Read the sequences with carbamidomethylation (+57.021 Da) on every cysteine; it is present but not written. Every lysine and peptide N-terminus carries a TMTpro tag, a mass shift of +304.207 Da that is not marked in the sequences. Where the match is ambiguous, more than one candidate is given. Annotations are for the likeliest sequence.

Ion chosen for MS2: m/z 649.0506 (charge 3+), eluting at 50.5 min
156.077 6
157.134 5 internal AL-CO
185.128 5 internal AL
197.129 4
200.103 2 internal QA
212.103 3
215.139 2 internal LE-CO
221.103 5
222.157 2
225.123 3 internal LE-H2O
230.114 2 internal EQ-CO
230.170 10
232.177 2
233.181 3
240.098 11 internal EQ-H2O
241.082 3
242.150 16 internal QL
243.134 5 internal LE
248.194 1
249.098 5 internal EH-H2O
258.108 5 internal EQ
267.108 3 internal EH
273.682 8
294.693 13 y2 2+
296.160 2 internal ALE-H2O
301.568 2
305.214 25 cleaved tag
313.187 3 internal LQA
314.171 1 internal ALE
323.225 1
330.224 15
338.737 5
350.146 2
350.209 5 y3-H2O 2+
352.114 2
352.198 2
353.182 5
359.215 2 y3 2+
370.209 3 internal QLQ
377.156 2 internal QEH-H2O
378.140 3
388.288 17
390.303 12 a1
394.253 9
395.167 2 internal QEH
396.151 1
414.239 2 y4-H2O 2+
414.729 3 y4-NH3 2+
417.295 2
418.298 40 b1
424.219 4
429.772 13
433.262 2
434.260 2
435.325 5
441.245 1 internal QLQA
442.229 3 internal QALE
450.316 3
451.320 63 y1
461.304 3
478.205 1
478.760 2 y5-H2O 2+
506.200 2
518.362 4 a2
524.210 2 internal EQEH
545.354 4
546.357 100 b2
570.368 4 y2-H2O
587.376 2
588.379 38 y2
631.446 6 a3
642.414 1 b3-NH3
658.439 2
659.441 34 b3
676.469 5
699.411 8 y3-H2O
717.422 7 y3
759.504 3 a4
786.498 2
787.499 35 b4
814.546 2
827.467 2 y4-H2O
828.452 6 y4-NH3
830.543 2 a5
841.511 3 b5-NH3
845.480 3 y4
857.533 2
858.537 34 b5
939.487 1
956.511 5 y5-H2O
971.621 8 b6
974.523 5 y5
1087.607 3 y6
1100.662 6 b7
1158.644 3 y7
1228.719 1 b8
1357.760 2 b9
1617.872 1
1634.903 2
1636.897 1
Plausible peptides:
1. LQLQALEQEHK: 99%
Mods: only the fixed ones | Chemical formula: C74[13C]14H147N19[15N]4O25 | Precursor error: +0.5 ppm | Explained intensity: 77% | Bond coverage: 10 of 10 | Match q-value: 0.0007 | Protein's organism: Rattus norvegicus | Order not fixed by the main ion series: none

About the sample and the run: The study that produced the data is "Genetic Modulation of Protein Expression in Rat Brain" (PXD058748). Species: Rattus norvegicus. Sample conditions: material: whole brain. Digest: trypsin. Mass spectrometer: Orbitrap Fusion. Fragmentation method: HCD.